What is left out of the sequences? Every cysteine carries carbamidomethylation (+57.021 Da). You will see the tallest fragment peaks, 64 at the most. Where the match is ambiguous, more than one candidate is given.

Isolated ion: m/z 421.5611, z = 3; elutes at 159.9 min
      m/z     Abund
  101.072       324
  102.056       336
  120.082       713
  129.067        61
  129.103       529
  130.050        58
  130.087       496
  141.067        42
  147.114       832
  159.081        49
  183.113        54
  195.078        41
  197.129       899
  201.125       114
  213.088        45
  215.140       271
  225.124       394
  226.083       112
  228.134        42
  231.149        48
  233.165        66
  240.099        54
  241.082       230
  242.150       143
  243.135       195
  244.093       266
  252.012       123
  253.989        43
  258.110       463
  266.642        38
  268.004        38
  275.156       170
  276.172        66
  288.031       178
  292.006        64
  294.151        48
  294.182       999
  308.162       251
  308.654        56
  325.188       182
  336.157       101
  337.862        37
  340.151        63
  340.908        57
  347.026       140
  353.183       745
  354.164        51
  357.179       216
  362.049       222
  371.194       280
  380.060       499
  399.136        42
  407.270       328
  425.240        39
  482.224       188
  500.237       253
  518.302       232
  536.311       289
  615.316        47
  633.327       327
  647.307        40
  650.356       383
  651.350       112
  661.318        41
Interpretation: ELQELNELFK
Match probability: 99%
Mods: none; Formula: C57H91N13O19; Precursor mass error: +4.8 ppm; Backbone bonds with an ion: 8 of 9; Species: Homo sapiens; Neutral mass: 1261.661 Da; Order not fixed by the main ion series: E1-L2
Ion assignments: y(1) = 147.11, y(2) = 294.18, y(3) = 407.27, y(4) = 536.31, y(5) = 650.36, b(2) = 243.14, b(3) = 371.19, b(4) = 500.24, y(1)-H2O = 129.10, y(1)-NH3 = 130.09, y(2)-H2O = 276.17, y(4)-H2O = 518.30, y(5)-NH3 = 633.33, b(2)-H2O = 225.12, b(3)-H2O = 353.18, b(3)-NH3 = 354.16, b(4)-H2O = 482.22, a(1) = 102.06, a(2) = 215.14, internal NE-H2O = 226.08, internal LN = 228.13, internal QE-H2O = 240.10, internal LQ = 242.15, internal NE = 244.09, internal QE = 258.11, internal ELN = 357.18, imm(Q) = 101.07, imm(F) = 120.08

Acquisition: Taxon: Homo sapiens. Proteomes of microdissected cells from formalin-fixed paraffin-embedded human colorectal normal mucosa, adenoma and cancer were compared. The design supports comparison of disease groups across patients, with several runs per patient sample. Recorded for this sample: material: colorectal tissue, microdissected cells (FFPE); clinical group: adenoma. The protease used was trypsin. Fragmented using HCD.